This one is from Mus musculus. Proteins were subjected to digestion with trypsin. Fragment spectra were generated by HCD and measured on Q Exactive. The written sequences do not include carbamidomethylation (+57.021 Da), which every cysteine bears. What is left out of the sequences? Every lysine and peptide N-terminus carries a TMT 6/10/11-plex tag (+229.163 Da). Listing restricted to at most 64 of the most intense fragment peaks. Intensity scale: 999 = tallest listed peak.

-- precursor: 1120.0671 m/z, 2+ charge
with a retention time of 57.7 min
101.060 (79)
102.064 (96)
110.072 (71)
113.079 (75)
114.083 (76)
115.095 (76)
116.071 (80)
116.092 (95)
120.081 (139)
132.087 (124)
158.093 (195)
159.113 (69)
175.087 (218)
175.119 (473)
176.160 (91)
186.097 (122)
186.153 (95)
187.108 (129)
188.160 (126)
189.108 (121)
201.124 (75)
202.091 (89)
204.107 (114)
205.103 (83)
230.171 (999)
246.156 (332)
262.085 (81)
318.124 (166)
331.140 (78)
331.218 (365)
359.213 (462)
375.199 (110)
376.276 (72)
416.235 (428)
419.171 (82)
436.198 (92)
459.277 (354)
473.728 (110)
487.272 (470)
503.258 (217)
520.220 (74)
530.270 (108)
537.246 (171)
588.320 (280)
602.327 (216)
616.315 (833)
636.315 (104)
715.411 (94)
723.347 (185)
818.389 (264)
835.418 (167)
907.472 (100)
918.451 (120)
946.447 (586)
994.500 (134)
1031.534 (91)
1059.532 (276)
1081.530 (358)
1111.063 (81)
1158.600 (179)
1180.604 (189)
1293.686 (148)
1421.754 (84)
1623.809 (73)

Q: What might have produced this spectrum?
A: EGAEW[Oxidation]QLVSSAISVTTCR
Reliability: very likely, 90%
Close rivals: none close

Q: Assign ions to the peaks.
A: whole tag = 230.171, b4+ = 616.315, b6+ = 946.447, y1+ = 175.119, b3+ = 487.272, b1+ = 359.213, b2+ = 416.235, a1+ = 331.218, y10+ = 1081.530, a3+ = 459.277, a4+ = 588.320, b7+ = 1059.532, b5+ = 818.389, y1-NH3+ = 158.093, y11+ = 1180.604, y6+ = 723.347, b8+ = 1158.600, y4+ = 537.246, y2-NH3+ = 318.124, y12+ = 1293.686, y9+ = 994.500, internal-VS = 187.108, a6+ = 918.451, y5+ = 636.315, y8+ = 907.472, y3+ = 436.198, a7+ = 1031.534, y13+ = 1421.754, y3-NH3+ = 419.171, precursor-H2O++ = 1111.063, internal-TC = 262.085, internal-W[Oxidation]Q = 331.140, internal-IS = 201.124, y4-NH3+ = 520.220, y14+ = 1623.809, internal-VS-CO = 159.113

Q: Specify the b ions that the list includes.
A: b1, b2, b3, b4, b5, b6, b7 and b8.

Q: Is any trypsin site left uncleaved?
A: No missed cleavages.

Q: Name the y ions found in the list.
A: y1, y3, y4, y5, y6, y8, y9, y10, y11, y12, y13 and y14.